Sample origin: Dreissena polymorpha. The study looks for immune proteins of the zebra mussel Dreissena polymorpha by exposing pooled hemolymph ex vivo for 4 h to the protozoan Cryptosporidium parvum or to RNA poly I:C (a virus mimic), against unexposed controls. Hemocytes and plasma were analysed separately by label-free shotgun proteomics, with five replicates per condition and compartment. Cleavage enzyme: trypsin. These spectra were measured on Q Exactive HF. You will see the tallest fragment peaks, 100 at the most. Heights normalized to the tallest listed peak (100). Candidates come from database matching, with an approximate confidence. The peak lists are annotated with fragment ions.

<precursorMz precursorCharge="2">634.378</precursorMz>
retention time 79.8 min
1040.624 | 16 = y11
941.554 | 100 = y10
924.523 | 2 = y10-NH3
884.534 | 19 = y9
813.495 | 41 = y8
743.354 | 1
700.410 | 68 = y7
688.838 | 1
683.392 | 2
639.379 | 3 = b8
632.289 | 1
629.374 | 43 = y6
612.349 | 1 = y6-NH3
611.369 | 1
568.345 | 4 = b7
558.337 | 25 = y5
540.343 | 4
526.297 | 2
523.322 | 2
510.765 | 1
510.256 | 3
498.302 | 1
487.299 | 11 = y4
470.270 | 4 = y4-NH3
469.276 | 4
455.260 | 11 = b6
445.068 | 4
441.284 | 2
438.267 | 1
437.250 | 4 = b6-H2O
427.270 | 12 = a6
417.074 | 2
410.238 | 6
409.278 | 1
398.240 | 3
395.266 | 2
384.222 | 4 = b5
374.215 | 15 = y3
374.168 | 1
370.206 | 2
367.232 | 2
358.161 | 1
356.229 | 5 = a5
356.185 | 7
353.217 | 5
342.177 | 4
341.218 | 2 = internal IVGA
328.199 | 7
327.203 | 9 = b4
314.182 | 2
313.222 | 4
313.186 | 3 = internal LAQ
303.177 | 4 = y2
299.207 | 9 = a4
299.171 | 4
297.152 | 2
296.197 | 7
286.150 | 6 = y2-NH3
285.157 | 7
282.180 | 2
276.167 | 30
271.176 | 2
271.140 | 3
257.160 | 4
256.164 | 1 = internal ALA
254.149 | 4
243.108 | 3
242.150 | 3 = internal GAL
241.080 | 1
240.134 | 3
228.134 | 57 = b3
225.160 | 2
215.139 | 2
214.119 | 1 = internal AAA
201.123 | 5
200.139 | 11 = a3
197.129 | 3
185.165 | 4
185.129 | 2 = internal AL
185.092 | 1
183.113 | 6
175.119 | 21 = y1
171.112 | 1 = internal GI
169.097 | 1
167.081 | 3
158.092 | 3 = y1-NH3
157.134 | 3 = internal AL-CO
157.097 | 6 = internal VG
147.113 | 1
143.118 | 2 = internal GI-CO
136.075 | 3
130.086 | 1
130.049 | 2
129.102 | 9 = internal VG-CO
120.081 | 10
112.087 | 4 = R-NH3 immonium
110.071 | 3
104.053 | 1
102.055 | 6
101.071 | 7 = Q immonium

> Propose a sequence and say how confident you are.
GGIVGALAAALAQR (99%)

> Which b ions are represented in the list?
b3, b4, b5, b6, b7 and b8.

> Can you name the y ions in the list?
y1, y2, y3, y4, y5, y6, y7, y8, y9, y10 and y11.

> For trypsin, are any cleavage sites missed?
No, none.